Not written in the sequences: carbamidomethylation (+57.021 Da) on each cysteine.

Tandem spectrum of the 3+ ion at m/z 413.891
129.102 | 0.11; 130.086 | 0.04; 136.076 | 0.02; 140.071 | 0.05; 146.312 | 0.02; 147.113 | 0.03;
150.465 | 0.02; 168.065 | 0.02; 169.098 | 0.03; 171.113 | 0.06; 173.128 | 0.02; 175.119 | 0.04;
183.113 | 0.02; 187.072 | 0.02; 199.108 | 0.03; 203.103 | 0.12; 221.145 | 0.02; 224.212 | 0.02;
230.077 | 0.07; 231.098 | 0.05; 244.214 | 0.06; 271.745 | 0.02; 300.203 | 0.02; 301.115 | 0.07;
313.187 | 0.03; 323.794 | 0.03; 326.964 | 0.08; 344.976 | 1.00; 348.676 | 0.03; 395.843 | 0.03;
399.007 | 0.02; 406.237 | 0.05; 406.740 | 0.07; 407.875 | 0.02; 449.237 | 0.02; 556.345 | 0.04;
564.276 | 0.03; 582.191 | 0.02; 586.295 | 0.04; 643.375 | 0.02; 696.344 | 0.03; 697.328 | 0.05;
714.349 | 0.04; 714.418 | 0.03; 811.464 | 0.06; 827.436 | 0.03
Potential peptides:
- TEPTPASPSKPK	0.99
Elemental formula: C54H90N14O19
Theoretical neutral mass: 1238.6507 Da
Intensity explained: 22%
Bond coverage: 6 of 11
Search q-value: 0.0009
Species: Entamoeba histolytica
Observed mass: 1238.651 Da
Fragment annotation:
- 147.113: y_1
- 556.345: y_5
- 643.375: y_6
- 714.418: y_7
- 811.464: y_8
- 406.237: y_8(2+)
- 231.098: b_2
- 129.102: y_1-H2O
- 130.086: y_1-NH3
- 221.145: y_4-H2O(2+)
- 313.187: y_6-H2O(2+)
- 203.103: a_2

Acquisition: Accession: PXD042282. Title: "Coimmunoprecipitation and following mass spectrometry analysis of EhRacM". Source organism: Entamoeba histolytica HM-1:IMSS. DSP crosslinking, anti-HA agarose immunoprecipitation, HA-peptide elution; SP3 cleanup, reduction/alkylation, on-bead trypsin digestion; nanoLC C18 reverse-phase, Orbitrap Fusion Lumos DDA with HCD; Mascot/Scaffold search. The sample: strain: HM-1:IMSS; material: trophozoites; genotype: empty vector (pEhEx-HA mock); treatment: DSP crosslinking; medium: BIS medium; extract: anti-HA co-immunoprecipitation eluate. The digest was prepared with trypsin. Data were collected on Orbitrap Fusion Lumos.